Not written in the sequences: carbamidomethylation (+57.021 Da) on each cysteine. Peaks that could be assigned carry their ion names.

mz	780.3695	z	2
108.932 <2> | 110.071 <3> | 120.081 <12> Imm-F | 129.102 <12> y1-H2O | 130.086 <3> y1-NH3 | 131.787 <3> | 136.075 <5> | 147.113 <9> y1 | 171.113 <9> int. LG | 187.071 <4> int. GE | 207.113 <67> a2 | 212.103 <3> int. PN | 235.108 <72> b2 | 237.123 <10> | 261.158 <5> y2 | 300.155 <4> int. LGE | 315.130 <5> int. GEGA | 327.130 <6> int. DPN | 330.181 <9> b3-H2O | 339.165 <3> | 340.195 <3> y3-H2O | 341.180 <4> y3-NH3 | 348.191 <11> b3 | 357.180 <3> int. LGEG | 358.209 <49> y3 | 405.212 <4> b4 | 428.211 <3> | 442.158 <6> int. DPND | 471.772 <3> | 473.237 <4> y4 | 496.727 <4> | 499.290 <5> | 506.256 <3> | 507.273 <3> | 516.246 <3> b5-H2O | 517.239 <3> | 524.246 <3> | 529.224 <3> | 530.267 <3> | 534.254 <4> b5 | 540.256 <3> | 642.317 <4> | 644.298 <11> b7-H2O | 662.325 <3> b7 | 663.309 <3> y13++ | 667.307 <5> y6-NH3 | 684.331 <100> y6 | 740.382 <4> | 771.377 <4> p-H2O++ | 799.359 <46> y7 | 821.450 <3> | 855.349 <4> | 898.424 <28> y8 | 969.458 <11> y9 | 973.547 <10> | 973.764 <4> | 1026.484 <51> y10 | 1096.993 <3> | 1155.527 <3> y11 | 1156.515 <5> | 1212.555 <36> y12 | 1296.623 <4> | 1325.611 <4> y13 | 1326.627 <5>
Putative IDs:
1. SFLGEGAVDPNDPNK - 99%
Modifications: none | Mass error: -1.2 ppm | Intensity explained: 85% | Measured neutral mass: 1558.724 Da | Residues the ladder does not order: S1-F2, P10-N11

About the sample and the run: Origin (species): Homo sapiens. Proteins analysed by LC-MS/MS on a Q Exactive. Frag. method: HCD.